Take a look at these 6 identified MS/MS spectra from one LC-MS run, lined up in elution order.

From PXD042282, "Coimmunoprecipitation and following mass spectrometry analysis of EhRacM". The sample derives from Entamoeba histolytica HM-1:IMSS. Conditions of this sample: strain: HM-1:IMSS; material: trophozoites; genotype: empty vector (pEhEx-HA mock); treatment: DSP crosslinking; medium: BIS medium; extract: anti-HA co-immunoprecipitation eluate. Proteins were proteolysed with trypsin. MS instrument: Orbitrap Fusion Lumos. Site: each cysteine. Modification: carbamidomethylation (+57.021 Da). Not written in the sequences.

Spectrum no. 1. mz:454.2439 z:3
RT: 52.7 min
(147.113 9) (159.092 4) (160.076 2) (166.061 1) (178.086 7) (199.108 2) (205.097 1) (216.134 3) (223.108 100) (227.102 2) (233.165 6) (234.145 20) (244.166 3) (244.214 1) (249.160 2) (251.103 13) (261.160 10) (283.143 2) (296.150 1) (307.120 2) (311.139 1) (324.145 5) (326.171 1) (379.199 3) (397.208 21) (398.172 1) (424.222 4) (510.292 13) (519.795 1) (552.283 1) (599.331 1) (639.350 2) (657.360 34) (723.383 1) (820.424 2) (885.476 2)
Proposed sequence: WHPEVIHFAPK
P(correct): 0.90
Identified fragments: 510.29 [y9-H2O++]; 147.11 [y1]; 324.15 [b2]; 159.09 [imm. W]; 244.17 [y2]; 599.33 [y5]; 296.15 [a2]

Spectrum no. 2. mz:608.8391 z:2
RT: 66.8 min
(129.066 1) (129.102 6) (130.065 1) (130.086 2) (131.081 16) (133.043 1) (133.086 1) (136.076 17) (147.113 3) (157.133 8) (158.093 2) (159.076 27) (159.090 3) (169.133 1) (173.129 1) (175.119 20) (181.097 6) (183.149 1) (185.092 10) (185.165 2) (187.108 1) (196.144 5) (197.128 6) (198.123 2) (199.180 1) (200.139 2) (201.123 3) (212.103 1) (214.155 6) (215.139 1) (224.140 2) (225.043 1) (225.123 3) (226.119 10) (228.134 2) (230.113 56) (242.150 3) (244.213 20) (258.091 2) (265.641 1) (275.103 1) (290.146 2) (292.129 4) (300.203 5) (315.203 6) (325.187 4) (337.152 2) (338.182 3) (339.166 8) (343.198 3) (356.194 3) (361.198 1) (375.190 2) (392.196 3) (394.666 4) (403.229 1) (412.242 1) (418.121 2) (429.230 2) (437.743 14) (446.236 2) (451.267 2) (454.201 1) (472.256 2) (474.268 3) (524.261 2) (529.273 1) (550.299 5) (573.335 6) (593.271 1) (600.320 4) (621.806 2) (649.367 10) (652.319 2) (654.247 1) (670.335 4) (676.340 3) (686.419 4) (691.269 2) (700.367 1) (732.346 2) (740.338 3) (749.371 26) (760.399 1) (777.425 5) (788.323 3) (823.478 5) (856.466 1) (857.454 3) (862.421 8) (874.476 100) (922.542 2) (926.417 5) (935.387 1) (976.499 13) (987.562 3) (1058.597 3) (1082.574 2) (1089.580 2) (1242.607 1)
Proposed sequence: SAAIPQVFLDR
P(correct): 0.99
Identified fragments: 874.48 [y7]; 230.11 [b3]; 159.08 [b2]; 175.12 [y1]; 131.08 [a2]; 437.74 [y7++]; 226.12 [int PQ]; 649.37 [y5]; 315.20 [a4]; 777.43 [y6]; 550.30 [y4]; 325.19 [y5++]; 600.32 [precursor-NH3++]; 1058.60 [y9]; 857.45 [y7-NH3]; 987.56 [y8]; 343.20 [b4]; 429.23 [y7-NH3++]; 198.12 [int PQ-CO]; 290.15 [y2]; 200.14 [int QV-CO]; 472.26 [int PQVF]; 158.09 [y1-NH3]; 228.13 [int QV]; 700.37 [int PQVFLD]; 760.40 [y6-NH3]; 403.23 [y3]; 212.10 [b3-H2O]; 856.47 [y7-H2O]

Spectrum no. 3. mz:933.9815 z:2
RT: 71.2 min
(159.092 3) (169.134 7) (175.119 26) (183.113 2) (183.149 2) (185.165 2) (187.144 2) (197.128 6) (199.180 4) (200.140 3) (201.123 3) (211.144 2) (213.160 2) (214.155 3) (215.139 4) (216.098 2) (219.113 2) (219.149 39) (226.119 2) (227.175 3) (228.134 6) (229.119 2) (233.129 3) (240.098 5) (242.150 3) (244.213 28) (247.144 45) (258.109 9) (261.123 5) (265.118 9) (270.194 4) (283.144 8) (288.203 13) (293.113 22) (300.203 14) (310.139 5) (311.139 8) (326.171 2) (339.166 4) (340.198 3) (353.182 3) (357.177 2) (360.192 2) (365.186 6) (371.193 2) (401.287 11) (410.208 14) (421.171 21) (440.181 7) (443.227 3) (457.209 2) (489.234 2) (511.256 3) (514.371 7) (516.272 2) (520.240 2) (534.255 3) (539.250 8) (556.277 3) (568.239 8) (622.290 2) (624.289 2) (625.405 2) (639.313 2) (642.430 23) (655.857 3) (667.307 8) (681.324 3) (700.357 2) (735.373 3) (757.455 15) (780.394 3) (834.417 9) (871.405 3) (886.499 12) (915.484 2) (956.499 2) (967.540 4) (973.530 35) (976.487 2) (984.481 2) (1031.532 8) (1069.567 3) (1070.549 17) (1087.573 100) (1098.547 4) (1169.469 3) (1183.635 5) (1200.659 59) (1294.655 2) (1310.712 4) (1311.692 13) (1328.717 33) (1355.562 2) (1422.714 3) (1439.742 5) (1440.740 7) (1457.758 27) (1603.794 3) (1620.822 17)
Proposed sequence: VFYEQINSEDQLLIR
P(correct): 0.99
Identified fragments: 1087.57 [y9]; 1200.66 [y10]; 247.14 [b2]; 219.15 [a2]; 973.53 [y8]; 1328.72 [y11]; 1457.76 [y12]; 175.12 [y1]; 642.43 [y5]; 293.11 [int YE]; 421.17 [int YEQ]; 1070.55 [y9-NH3]; 1620.82 [y13]; 757.46 [y6]; 410.21 [b3]; 1311.69 [y11-NH3]; 288.20 [y2]; 886.50 [y7]; 401.29 [y3]; 265.12 [int YE-CO]; 258.11 [int EQ]; 667.31 [b5]; 568.24 [int FYEQ]; 539.25 [b4]; 283.14 [int FY-CO]; 311.14 [int FY]; 1440.74 [y12-NH3]; 514.37 [y4]; 440.18 [int FYE]; 228.13 [int IN]; 1183.64 [y10-NH3]; 240.10 [int EQ-H2O]; 1439.74 [y12-H2O]; 270.19 [y2-H2O]; 199.18 [int LL-CO]; 1310.71 [y11-H2O]; 214.16 [int QI-CO]; 780.39 [b6]; 511.26 [a4]; 1069.57 [y9-H2O]; 227.18 [int LL]; 655.86 [y11-H2O++]; 443.23 [int QINS]; 1603.79 [y13-NH3]; 534.26 [int YEQI]; 200.14 [int IN-CO]; 353.18 [int EQI-H2O]; 242.15 [int QI]; 639.31 [a5]; 357.18 [int DQL]; 371.19 [int EQI]; 625.41 [y5-NH3]; 956.50 [y8-NH3]

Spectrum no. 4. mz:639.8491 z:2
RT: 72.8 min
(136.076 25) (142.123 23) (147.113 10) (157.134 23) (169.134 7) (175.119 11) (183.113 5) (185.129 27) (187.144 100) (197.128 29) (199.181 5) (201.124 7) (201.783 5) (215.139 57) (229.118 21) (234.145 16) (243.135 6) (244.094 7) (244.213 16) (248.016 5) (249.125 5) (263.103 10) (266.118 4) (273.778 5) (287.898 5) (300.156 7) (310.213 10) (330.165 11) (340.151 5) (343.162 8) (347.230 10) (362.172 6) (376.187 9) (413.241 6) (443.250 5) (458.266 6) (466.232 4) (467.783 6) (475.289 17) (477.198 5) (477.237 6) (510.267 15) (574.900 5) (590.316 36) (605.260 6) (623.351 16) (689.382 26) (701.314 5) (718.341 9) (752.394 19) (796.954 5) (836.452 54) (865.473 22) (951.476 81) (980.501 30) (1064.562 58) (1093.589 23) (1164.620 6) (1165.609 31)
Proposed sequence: ITIDFVDQLSK
P(correct): 0.99
Identified fragments: 187.14 [a2]; 951.48 [y8]; 1064.56 [y9]; 215.14 [b2]; 836.45 [y7]; 590.32 [b5]; 1165.61 [y10]; 197.13 [b2-H2O]; 689.38 [b6]; 229.12 [int ID]; 475.29 [y4]; 234.15 [y2]; 330.17 [int TID]; 310.21 [b3-H2O]; 147.11 [y1]; 263.10 [int DF]; 347.23 [y3]; 376.19 [int IDF]; 343.16 [int VDQ]; 201.12 [int LS]; 244.09 [int DQ]; 458.27 [y4-NH3]; 362.17 [int DFV]; 477.24 [int TIDF]; 477.20 [int DFVD]; 443.25 [b4]; 183.11 [int LS-H2O]

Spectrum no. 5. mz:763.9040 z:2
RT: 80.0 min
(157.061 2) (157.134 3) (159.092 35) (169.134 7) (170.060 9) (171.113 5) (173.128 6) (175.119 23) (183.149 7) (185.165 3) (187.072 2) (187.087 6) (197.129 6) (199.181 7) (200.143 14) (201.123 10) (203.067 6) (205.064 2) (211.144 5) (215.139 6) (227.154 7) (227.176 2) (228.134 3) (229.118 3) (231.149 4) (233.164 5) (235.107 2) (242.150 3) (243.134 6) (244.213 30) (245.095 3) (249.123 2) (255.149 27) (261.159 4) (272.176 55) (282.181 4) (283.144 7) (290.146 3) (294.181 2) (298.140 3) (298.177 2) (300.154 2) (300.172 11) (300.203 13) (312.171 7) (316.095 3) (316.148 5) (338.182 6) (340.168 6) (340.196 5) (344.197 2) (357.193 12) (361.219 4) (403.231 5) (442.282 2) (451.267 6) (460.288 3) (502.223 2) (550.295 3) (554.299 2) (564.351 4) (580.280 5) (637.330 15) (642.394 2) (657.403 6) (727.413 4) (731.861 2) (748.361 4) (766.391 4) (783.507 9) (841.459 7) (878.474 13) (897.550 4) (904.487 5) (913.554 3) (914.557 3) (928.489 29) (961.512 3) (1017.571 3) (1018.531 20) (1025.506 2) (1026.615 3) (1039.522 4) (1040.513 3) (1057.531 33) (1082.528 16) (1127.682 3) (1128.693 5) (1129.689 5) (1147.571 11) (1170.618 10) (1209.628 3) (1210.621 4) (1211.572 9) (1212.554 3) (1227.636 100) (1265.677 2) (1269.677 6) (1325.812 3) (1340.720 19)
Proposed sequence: WLGLESNYLLYR
P(correct): 0.99
Identified fragments: 1227.64 [y10]; 272.18 [a2]; 159.09 [imm. W]; 1057.53 [y8]; 928.49 [y7]; 175.12 [y1]; 1340.72 [y11]; 357.19 [b3]; 300.17 [b2]; 1170.62 [y9]; 199.18 [int LL-CO]; 841.46 [y6]; 243.13 [int LE]; 338.18 [y2]; 215.14 [int LE-CO]; 451.27 [y3]; 171.11 [int LG]; 564.35 [y4]; 727.41 [y5]; 1039.52 [y8-H2O]; 1210.62 [y10-NH3]; 1209.63 [y10-H2O]; 1040.51 [y8-NH3]; 227.18 [int LL]; 300.15 [int GLE]
Probable second peptide in the scan: SDIEGM(ox)IQSFLDR [z=2] - 203.07 [b2]; 290.15 [y2]; 316.15 [b3]; 403.23 [y3]; 550.30 [y4]; 637.33 [y5]; 878.47 [y7]; 1025.51 [y8]; 1082.53 [y9]; 1211.57 [y10]

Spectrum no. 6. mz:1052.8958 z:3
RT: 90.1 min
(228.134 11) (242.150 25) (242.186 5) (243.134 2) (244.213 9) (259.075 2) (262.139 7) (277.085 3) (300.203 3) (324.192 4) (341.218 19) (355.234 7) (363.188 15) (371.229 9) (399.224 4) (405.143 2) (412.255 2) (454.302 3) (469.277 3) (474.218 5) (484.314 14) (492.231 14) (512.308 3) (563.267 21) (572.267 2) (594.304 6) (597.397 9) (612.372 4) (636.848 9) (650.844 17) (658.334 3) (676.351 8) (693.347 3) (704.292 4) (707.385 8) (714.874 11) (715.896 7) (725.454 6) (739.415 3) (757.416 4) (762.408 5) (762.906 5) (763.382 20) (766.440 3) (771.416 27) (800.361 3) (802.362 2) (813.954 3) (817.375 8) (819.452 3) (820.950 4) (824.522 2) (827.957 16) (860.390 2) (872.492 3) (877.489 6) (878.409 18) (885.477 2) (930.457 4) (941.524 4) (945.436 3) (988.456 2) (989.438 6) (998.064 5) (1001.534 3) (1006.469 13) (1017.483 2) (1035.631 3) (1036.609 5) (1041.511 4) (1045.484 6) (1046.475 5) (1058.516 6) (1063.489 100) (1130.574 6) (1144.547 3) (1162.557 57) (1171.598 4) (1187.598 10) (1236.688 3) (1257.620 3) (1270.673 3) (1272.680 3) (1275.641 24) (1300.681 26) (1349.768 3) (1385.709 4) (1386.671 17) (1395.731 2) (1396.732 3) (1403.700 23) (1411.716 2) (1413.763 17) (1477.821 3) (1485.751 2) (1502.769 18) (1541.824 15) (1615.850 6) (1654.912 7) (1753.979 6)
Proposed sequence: IKEILQM(ox)EEGLLQIVQLVGQDSLAETDK
P(correct): 0.99
Identified fragments: 1063.49 [y10]; 1162.56 [y11]; 771.42 [b13++]; 1300.68 [b11]; 242.15 [int LQ]; 1275.64 [y12]; 1403.70 [y13]; 563.27 [y5]; 763.38 [y7]; 341.22 [int QIV]; 1502.77 [y14]; 878.41 [y8]; 1413.76 [b12]; 1386.67 [y13-NH3]; 650.84 [b11++]; 827.96 [b14++]; 1541.82 [b13]; 363.19 [y3]; 492.23 [y4]; 484.31 [b4]; 1006.47 [y9]; 228.13 [int VQ]; 1187.60 [b10]; 597.40 [b5]; 371.23 [b3]; 707.39 [b12++]; 676.35 [y6]; 355.23 [int ILQ]; 262.14 [y2]; 1654.91 [b14]; 725.45 [b6]; 989.44 [y9-NH3]; 1753.98 [b15]; 877.49 [b15++]; 1130.57 [b9]; 1045.48 [y10-H2O]; 594.30 [b10++]; 1615.85 [y15]; 762.91 [b13-NH3++]; 998.06 [b17++]; 242.19 [b2]; 762.41 [b13-H2O++]; 474.22 [y4-H2O]; 941.52 [b16++]; 1236.69 [b11-CH4SO]; 1349.77 [b12-CH4SO]; 1144.55 [y11-H2O]; 693.35 [y13-H2O++]; 658.33 [y6-H2O]; 454.30 [int LQIV]; 819.45 [b14-NH3++]; 872.49 [b7]; 1001.53 [b8]; 1272.68 [a11]; 469.28 [int QIVQ]; 1396.73 [b12-NH3]; 277.09 [int M(ox)E]; 1477.82 [b13-CH4SO]; 412.26 [int GLLQ]; 988.46 [y9-H2O]; 405.14 [int QM(ox)E]; 259.08 [int M(ox)E-H2O]; 1485.75 [y14-NH3]; 243.13 [int EI]